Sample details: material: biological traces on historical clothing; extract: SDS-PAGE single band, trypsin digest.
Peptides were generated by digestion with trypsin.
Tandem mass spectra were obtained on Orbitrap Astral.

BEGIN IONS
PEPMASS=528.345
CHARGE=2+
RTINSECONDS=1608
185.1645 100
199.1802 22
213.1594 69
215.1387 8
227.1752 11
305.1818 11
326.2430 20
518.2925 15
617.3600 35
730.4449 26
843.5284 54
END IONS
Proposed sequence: VLLLVNVASK 0.50; or VLLIVNVASK 0.50
Precursor neutral mass: 1054.675 Da
Identified fragments for the first candidate: a2 at 185.1645, b2 at 213.1594, y8 at 843.5284, y6 at 617.3600, y7 at 730.4449, int(LL-CO) at 199.1802, b3 at 326.2430, y5 at 518.2925, y3 at 305.1818, int(LL) at 227.1752